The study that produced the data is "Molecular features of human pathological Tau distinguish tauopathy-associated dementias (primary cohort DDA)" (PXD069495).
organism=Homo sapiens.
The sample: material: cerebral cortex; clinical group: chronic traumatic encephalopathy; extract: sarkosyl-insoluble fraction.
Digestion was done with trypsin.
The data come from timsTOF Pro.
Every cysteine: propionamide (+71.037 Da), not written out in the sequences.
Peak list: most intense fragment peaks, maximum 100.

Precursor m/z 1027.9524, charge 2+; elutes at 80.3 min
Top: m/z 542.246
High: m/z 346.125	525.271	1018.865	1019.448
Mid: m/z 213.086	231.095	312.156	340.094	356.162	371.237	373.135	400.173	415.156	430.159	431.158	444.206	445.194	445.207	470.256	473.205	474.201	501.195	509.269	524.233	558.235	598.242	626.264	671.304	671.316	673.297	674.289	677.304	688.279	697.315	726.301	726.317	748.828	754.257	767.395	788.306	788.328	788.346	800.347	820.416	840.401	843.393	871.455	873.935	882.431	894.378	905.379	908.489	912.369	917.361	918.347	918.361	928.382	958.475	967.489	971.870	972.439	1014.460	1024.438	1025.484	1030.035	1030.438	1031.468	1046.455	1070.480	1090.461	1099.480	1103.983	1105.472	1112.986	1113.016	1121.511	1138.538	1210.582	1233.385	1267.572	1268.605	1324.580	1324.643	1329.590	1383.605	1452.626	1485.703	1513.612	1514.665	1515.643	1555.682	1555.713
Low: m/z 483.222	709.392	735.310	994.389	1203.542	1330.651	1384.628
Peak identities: y(2) 231.095, y(3) 346.125, y(4) 445.194, y(5) 542.246, y(6) 673.297, y(7) 788.306, y(8) 917.361, y(9) 1030.438, y(12) 1329.590, b(3) 373.135, b(4) 430.159, b(5) 501.195, b(6) 598.242, b(7) 726.301, b(9) 912.369, b(11) 1138.538, b(12) 1267.572, y(2)-H2O 213.086, y(5)-H2O 524.233, b(11)-NH3 1121.511, precursor-NH3++ 1019.448, internal PVD 312.156, internal PQEGI 525.271
Candidates, best first:
  NEEGAPQEGILEDMPVDPD, probability 99%
Explained intensity: 38%
Bonds covered: 14 of 18
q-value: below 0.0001
Protein match: Alpha-synuclein (SNCA, P37840)
Location: 103-121
Protein's organism: Homo sapiens
Order taken from the database: N1-E3, E8-G9, P18-D19